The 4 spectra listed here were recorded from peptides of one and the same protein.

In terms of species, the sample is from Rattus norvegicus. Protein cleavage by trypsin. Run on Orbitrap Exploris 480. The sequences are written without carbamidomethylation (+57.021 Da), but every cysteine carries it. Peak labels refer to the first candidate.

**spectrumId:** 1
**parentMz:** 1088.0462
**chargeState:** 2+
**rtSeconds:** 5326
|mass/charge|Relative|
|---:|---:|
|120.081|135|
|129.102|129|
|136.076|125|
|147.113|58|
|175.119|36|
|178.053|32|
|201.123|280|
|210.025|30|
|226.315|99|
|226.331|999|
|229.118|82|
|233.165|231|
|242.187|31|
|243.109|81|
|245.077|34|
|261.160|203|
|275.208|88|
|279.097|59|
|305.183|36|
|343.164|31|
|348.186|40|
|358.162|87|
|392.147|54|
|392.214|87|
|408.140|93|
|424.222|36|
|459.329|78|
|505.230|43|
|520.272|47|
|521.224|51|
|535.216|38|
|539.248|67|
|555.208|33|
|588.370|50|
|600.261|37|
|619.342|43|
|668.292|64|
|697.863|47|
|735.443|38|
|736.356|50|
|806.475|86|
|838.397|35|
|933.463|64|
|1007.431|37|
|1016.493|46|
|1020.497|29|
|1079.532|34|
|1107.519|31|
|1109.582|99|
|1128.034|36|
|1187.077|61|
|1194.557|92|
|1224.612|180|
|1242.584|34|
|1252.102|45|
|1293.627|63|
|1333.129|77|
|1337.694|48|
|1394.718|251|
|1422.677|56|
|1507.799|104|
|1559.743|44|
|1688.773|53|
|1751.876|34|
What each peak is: 147.113 [y1 +K]; 275.208 [y2 +K]; 459.329 [y4 +AL]; 588.370 [y5 +E]; 735.443 [y6 +F]; 806.475 [y7 +A]; 1109.582 [y10 +STD]; 1224.612 [y11 +D]; 1337.694 [y12 +L]; 1394.718 [y13 +G]; 697.863 [y13 2+]; 1507.799 [y14 +L]; 1751.876 [y16 +DE]; 261.160 [b2 +FL]; 424.222 [b3 +Y]; 539.248 [b4 +D]; 668.292 [b5 +E]; 838.397 [b7 +LG]; 129.102 [y1-H2O]; 933.463 [b8-H2O]; 233.165 [a2]; 1079.532 [precursor-NH3 2+]; 358.162 [internal DEL]; 408.140 [internal YDE]; 521.224 [internal LYDE]; 120.081 [Imm-F]; 136.076 [Imm-Y]
Peptide: FLYDELGLDSTDAFEALKK (very high, 99%)

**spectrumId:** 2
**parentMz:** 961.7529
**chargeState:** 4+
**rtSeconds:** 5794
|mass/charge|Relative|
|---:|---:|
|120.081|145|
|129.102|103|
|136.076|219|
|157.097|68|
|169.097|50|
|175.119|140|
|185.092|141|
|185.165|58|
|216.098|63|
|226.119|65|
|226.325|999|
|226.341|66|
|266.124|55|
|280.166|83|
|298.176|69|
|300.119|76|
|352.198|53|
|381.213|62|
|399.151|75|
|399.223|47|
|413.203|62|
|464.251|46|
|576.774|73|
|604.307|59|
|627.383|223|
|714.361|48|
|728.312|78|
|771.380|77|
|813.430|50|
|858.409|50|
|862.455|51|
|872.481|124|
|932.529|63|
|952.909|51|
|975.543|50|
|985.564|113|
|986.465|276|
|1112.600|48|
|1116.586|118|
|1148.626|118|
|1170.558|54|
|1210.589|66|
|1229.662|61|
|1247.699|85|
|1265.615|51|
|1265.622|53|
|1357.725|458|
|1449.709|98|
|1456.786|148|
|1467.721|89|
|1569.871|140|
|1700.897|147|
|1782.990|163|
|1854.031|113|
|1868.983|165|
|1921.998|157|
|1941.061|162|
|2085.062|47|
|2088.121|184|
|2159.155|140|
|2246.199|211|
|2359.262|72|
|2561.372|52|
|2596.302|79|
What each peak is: 175.119 [y1 +R]; 627.383 [y5]; 1116.586 [y9]; 1229.662 [y10 +L]; 1357.725 [y12 +GA]; 1456.786 [y13 +V]; 1569.871 [y14 +L]; 1782.990 [y17 +GGV]; 1854.031 [y18 +A]; 1941.061 [y19 +S]; 2088.121 [y20 +F]; 2159.155 [y21 +A]; 2246.199 [y22 +S]; 2359.262 [y23 +L]; 2561.372 [y25 +TT]; 352.198 [b3 +TLH]; 771.380 [b7]; 858.409 [b8 +S]; 986.465 [b9 +Q]; 1170.558 [b11 +PS]; 576.774 [b11-H2O 2+]; 1265.622 [b12-H2O]; 1467.721 [b14-H2O]; 129.102 [internal GV-CO]; 157.097 [internal GV]; 185.092 [internal PS]; 216.098 [internal SQ]; 226.119 [internal QP]; 280.166 [internal PSL-H2O]; 298.176 [internal PSL]; 399.223 [internal PSLT]; 120.081 [Imm-F]
Peptide: TLHSQGFSQPSLTTLSAFSAGGVLVGALCNSKPELLR (very high, 99%)

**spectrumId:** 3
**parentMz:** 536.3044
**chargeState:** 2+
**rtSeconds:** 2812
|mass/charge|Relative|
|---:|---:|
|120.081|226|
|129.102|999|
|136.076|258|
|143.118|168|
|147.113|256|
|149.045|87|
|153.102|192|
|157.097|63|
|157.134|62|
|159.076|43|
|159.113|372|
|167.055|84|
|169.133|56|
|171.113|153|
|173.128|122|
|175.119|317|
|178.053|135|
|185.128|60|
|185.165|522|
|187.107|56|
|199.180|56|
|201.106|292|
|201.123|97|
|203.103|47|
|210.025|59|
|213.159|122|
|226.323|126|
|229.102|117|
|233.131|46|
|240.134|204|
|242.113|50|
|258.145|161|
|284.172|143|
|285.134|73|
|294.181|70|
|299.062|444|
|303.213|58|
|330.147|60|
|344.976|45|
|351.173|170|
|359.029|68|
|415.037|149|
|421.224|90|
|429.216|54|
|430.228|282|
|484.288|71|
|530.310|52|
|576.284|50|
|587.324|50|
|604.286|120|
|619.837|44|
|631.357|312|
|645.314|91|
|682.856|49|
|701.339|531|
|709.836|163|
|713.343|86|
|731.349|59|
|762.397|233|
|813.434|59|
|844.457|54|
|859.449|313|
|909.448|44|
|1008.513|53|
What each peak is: 147.113 [y1 +K]; 284.172 [y2 +H]; 530.310 [y4 +VF]; 631.357 [y5 +T]; 762.397 [y6 +M]; 859.449 [y7 +P]; 430.228 [y7 2+]; 213.159 [b2 +LV]; 129.102 [y1-H2O]; 421.224 [y7-H2O 2+]; 185.165 [a2]; 330.147 [internal PMT]; 429.216 [internal VPMT]; 576.284 [internal PMTVF]; 713.343 [internal PMTVFH]; 120.081 [Imm-F]
Peptide: LVPMTVFHK (very high, 99%)

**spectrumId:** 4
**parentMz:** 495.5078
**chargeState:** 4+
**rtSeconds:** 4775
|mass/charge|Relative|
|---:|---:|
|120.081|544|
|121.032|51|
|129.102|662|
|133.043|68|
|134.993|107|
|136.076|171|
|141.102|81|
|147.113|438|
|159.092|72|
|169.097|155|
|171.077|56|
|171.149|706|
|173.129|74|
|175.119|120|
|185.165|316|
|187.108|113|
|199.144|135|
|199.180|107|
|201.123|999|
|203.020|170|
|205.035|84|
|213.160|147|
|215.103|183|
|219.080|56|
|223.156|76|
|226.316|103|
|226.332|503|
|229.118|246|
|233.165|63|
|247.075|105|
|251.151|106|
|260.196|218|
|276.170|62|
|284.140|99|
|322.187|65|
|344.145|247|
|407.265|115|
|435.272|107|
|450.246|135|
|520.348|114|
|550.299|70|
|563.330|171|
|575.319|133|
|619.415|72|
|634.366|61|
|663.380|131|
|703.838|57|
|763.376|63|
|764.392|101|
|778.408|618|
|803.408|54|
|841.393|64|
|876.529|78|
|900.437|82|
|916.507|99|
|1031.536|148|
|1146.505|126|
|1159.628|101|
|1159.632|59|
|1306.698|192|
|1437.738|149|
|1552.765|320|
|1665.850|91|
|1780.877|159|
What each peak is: 147.113 [y1 +K]; 260.196 [y2 +L]; 407.265 [y3 +F]; 520.348 [y4 +L]; 619.415 [y5 +V]; 916.507 [y7 +HC]; 1031.536 [y8 +D]; 1159.628 [y9 +K]; 1306.698 [y10 +F]; 1437.738 [y11 +M]; 1552.765 [y12 +D]; 1665.850 [y13 +L]; 1780.877 [y14 +D]; 199.144 [b2 +VV]; 129.102 [y1-H2O]; 450.246 [y7-NH3 2+]; 171.149 [a2]; 344.145 [internal DLD]; 120.081 [Imm-F]; 133.043 [Imm-C(cam)]
Peptide: VVDLDMFKDHCVLFLK (very high, 99%)
Likely also present: VLDLDLFR, 2+, precursor 495.78. Ions: 175.119 [y1]; 213.160 [b2]; 322.187 [y2]; 435.272 [y3]; 550.299 [y4]; 663.380 [y5]; 778.408 [y6]

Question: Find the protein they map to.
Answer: Prolyl endopeptidase-like (Prepl, Q5HZA6).

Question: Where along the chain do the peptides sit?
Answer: VVDLDMFKDHCVLFLK (348-363), LVPMTVFHK (454-462), TLHSQGFSQPSLTTLSAFSAGGVLVGALCNSKPELLR (540-576), FLYDELGLDSTDAFEALKK (704-722).

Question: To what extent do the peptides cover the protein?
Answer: They cover 81 of 726 residues (11%).